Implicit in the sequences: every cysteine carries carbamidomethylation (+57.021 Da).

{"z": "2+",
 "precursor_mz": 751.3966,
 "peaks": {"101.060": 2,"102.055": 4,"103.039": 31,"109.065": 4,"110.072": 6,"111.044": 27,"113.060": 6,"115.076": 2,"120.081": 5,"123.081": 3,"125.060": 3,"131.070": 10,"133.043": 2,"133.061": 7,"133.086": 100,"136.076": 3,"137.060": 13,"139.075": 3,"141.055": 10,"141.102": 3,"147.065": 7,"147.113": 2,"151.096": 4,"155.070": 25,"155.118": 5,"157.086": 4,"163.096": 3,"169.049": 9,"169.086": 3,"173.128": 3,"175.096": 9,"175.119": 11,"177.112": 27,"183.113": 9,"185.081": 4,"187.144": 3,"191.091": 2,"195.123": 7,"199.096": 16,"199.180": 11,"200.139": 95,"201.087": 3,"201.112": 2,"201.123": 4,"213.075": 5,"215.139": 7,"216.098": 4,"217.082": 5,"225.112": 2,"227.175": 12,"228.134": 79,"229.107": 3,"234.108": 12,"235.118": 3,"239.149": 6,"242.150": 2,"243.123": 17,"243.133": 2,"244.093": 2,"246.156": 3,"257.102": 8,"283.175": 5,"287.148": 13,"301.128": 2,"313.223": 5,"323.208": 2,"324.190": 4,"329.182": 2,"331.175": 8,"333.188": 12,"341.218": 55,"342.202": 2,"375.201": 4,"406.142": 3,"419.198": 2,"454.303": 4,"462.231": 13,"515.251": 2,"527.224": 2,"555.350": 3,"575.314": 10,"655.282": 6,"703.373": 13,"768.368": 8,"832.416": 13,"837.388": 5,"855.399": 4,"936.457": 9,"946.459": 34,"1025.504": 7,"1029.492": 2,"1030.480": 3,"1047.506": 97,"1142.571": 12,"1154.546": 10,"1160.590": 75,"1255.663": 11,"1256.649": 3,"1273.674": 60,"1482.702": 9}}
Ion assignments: {"y1": 175.119, "y2": 246.156, "y3": 333.188, "y4": 462.231, "y5": 575.314, "y6": 703.373, "y7": 832.416, "y8": 946.459, "y9": 1047.506, "y10": 1160.590, "y11": 1273.674, "b2": 228.134, "b3": 341.218, "b4": 454.303, "b5": 555.350, "b11": 1255.663, "y9-H2O": 1029.492, "y9-NH3": 1030.480, "y9-H2O^2+": 515.251, "y10-H2O": 1142.571, "y11-NH3": 1256.649, "b3-H2O": 323.208, "b3-NH3": 324.190, "a2": 200.139, "a3": 313.223, "int. LT-CO": 187.144, "int. IL-CO": 199.180, "int. LT": 215.139, "int. TN": 216.098, "int. ES": 217.082, "int. IL": 227.175, "int. QL": 242.150, "int. LE": 243.133, "int. NE": 244.093, "int. LTN": 329.182, "Imm-E": 102.055}
First choice: NILLTNEQLESAR via the M+1 peak
Conf.: 90%
PTMs: none
Formula: C63H109N19O23
Matched intensity: 55%
Source protein: Sideroflexin-1 (SFXN1, Q9H9B4)
Residues: 36-48
Organism: Homo sapiens
Residues the ladder does not order: N1-I2

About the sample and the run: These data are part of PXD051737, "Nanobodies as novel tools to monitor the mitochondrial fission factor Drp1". The material is from Homo sapiens. Sample conditions: strain: U2OS; material: cell lysate pull-down (bound fraction); extract: nanotrap immunoprecipitation. The digestion used trypsin. The spectra were recorded on Q Exactive HF. These are deconvoluted peaks, so an ion of higher charge, the precursor included, can appear at its 1+ m/z.